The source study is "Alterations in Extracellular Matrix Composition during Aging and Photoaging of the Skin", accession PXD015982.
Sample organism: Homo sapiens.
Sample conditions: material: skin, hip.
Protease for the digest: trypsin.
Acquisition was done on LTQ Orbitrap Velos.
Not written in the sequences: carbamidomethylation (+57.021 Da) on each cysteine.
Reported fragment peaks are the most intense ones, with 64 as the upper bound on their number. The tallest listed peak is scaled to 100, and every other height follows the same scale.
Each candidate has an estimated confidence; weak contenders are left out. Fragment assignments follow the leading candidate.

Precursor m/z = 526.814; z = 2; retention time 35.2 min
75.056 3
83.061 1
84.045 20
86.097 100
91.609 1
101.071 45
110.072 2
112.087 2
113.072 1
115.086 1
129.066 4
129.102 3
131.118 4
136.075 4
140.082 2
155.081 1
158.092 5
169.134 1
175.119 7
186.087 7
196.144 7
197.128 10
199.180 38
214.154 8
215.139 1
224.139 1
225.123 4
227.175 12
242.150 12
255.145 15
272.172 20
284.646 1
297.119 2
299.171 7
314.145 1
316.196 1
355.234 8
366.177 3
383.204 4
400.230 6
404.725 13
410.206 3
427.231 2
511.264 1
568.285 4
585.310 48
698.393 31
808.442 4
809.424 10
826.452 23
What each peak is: y1 +R at 175.119 | y2 +P at 272.172 | y3 +Q at 400.230 | y5 +GQ at 585.310 | y6 +L at 698.393 | y7 +Q at 826.452 | b2 +LL at 227.175 | b3 +Q at 355.234 | y1-NH3 at 158.092 | y2-NH3 at 255.145 | y3-NH3 at 383.204 | y4-NH3 at 511.264 | y5-NH3 at 568.285 | y5-NH3²⁺ at 284.646 | y7-NH3 at 809.424 | a2 at 199.180 | internal-GQ at 186.087 | internal-LQ-CO at 214.154 | internal-LQ at 242.150 | internal-QLG at 299.171 | internal-GQQ at 314.145 | internal-QLGQ at 427.231 | imm(Q-NH3) at 84.045 | imm(L/I) at 86.097 | imm(Q) at 101.071 | imm(R-NH3) at 112.087
Matches:
1. LLQLGQQPR (prob. 99%)
Modified residues: none
Monoisotopic mass: 1051.6138 Da
From protein: Plakophilin-3 (PKP3, Q9Y446)
Position in protein: 54-62
Protein's organism: Homo sapiens
Measured neutral mass: 1051.613 Da
Order not fixed by the main ion series: G5-Q6